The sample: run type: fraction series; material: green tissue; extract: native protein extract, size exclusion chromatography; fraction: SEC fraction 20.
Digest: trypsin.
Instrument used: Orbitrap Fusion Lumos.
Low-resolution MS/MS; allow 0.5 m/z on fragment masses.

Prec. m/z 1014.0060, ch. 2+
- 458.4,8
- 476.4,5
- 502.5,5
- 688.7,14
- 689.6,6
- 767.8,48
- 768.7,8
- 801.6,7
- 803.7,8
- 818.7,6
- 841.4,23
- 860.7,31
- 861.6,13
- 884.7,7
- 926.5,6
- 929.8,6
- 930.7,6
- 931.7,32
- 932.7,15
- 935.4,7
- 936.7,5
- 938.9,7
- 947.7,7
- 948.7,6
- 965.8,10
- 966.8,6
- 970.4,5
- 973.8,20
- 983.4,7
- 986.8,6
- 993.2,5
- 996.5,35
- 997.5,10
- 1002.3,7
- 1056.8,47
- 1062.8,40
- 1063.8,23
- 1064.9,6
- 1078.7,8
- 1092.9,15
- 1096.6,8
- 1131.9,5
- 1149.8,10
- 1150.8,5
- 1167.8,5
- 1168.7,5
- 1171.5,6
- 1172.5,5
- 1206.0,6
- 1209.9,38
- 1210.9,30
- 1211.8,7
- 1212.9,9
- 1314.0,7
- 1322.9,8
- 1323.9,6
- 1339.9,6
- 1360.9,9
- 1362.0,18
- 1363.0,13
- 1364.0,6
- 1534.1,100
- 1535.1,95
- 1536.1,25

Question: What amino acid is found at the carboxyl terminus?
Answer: Arginine [R].

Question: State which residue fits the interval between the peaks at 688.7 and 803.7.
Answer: Observed difference: 115.0. Matching residue: aspartate (D). Residue mass: 115.0.

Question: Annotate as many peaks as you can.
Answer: 502.5 = y4; 688.7 = y5; 803.7 = y6; 860.7 = y7; 931.7 = y8; 1062.8 = y9; 1209.9 = y10; 1322.9 = y11; 1534.1 = y13; 767.8 = y13(2+); 841.4 = y14(2+); 884.7 = y15(2+); 935.4 = y16(2+); 818.7 = b8; 965.8 = b9; 1096.6 = b10; 1167.8 = b11; 1339.9 = b13; 476.4 = b5-H2O; 801.6 = b8-NH3; 947.7 = b9-H2O; 1078.7 = b10-H2O; 1149.8 = b11-H2O; 689.6 = y5+i; 861.6 = y7+i; 932.7 = y8+i; 966.8 = b9+i; 1063.8 = y9+i; 1210.9 = y10+i; 1323.9 = y11+i; 1535.1 = y13+i

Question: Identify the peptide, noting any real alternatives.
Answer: GTTSFPNLFMAGDWIITR
Certainty: 0.99

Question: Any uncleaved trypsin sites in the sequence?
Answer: No missed cleavages.

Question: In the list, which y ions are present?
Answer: y4, y5, y6, y7, y8, y9, y10, y11, y13, y14, y15 and y16.

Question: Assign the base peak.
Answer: The peak at m/z 1534.1 is y13: the last 13 residues (PNLFMAGDWIITR), charge 1+.